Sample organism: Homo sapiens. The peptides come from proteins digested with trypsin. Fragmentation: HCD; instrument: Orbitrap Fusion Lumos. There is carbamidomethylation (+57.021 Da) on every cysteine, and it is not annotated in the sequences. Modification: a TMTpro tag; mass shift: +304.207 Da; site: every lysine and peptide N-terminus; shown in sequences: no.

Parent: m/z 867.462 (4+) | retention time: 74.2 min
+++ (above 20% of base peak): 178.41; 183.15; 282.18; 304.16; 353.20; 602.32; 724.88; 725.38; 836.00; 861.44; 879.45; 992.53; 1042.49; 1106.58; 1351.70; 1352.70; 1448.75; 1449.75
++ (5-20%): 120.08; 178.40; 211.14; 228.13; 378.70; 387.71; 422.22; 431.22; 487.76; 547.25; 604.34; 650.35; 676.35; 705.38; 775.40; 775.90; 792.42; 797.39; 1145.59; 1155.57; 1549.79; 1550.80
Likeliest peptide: GAGNTSSLNPLAVGFVQTPPVISSAHIQDER
Estimated probability: 0.90
Other possibilities: nothing close
PTMs: only the fixed ones
Molecular formula: C145[13C]7H245N41[15N]2O49
Matched intensity: 75%
Protein match: Chromodomain-helicase-DNA-binding protein 7 (CHD7, Q9P2D1)
Location: 2136-2166
Organism: Homo sapiens
Measured neutral mass: 3465.819 Da
Order not shown by the fragments: G1-N4, P10-Q17, P20-V21, S23-A25, H26-I27, Q28-D29, E30-R31
Assigned peaks: 120.08 = imm(F) | 183.15 = PL-CO internal | 211.14 = PL internal | 228.13 = LN internal | 282.18 = PLA internal | 304.16 = y2+ | 547.25 = y4+ | 604.34 = b4+ | 676.35 = y12++ | 705.38 = b5+ | 724.88 = y13++ | 725.38 = y13++ M+1 | 775.40 = y14++ | 775.90 = y14++ M+1 | 792.42 = b6+ | 797.39 = y6+ | 861.44 = b7-H2O+ | 879.45 = b7+ | 992.53 = b8+ | 1042.49 = y9+ | 1106.58 = b9+ | 1155.57 = y10+ | 1351.70 = y12+ | 1352.70 = y12+ M+1 | 1448.75 = y13+ | 1449.75 = y13+ M+1 | 1549.79 = y14+ | 1550.80 = y14+ M+1